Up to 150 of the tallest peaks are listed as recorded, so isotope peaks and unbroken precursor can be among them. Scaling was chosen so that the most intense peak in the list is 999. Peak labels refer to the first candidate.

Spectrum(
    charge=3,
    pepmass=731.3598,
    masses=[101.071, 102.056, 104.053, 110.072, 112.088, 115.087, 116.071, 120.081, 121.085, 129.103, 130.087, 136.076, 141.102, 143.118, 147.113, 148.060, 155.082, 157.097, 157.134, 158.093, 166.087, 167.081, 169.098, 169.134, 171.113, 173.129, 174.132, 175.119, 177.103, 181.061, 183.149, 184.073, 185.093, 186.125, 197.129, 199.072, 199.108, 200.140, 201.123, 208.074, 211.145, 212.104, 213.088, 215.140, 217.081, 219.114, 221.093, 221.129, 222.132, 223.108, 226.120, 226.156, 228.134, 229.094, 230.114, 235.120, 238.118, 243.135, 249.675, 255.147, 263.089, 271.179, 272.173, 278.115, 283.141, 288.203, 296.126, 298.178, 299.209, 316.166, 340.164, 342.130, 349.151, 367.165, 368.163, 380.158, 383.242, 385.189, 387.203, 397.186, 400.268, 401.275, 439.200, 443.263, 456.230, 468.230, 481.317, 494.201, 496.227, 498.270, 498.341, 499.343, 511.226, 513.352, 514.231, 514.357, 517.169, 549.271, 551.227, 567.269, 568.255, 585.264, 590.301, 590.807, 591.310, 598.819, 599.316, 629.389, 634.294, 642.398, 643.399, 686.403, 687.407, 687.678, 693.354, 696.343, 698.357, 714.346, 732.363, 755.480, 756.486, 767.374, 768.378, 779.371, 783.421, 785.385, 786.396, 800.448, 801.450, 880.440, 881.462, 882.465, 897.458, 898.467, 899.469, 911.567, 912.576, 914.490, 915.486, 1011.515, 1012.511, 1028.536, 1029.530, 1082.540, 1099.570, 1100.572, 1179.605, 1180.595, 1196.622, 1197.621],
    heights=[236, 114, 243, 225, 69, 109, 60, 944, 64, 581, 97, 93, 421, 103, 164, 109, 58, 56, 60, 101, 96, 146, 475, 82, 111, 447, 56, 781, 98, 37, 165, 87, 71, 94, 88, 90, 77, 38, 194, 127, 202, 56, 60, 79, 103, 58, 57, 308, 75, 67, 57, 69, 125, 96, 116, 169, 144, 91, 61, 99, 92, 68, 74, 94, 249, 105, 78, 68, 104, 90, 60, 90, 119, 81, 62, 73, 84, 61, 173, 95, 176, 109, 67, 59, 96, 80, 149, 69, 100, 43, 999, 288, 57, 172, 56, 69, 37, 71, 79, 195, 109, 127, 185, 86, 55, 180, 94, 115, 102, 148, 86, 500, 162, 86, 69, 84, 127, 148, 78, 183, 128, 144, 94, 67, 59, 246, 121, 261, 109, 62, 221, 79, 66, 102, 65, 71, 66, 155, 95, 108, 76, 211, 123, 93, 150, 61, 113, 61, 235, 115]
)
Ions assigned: 175.119 [y(1)], 288.203 [y(2)], 498.341 [y(4)], 249.675 [y(4)++], 629.389 [y(5)], 686.403 [y(6)], 800.448 [y(7)], 914.490 [y(8)], 1028.536 [y(9)], 1099.570 [y(10)], 1196.622 [y(11)], 598.819 [y(11)++], 201.123 [b(2)], 158.093 [y(1)-NH3], 271.179 [y(2)-NH3], 481.317 [y(4)-NH3], 783.421 [y(7)-NH3], 897.458 [y(8)-NH3], 1011.515 [y(9)-NH3], 1082.540 [y(10)-NH3], 1179.605 [y(11)-NH3], 590.301 [y(11)-NH3++], 714.346 [b(7)-H3PO4], 785.385 [b(8)-H3PO4], 898.467 [b(9)-H3PO4], 173.129 [a(2)], 141.102 [internal PA-CO], 169.098 [internal PA], 183.149 [internal IP-CO], 211.145 [internal IP], 215.140 [internal IE-CO], 219.114 [internal AF], 229.094 [internal NN], 243.135 [internal IE], 283.141 [internal PAN], 316.166 [internal PAF], 387.203 [internal PAFA], 397.186 [internal PANN], 511.226 [internal PANNN], 102.056 [imm E], 104.053 [imm M], 112.088 [imm R-NH3], 120.081 [imm F], 121.085 [imm F iso1], 174.132 [a(2) iso1], 499.343 [y(4) iso1], 590.807 [y(11)-NH3++ iso1], 591.310 [y(11)-NH3++ iso2], 599.316 [y(11)++ iso1], 687.407 [y(6) iso1], 801.450 [y(7) iso1], 899.469 [b(9)-H3PO4 iso1], 915.486 [y(8) iso1], 1012.511 [y(9)-NH3 iso1], 1100.572 [y(10) iso1], 1197.621 [y(11) iso1]
First choice: SIES[Phospho]PAFAIPANNNGMPLIR - 0.98
Theoretical neutral mass: 2191.0497 Da
Matched intensity: 52%
Bond coverage: 11 of 19
Protein match: Bromodomain protein-3 (bdp-3, V5IPQ4)
Precursor neutral mass: 2191.058 Da

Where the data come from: The sample originates from Neurospora crassa. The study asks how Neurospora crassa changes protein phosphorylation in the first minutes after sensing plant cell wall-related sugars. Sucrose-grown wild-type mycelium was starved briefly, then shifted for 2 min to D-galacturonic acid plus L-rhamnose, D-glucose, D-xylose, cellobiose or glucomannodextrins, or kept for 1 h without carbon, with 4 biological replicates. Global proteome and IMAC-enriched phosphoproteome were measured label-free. Experimental condition: strain: FGSC 2489; genotype: wild type; medium: Vogel's salts, pre-grown on 2% sucrose; treatment: D-glucose; dose: 2 mM; time: 2 minute; extract: IMAC phosphopeptide enrichment. The protease used was trypsin. Note that the instrument was Q Exactive.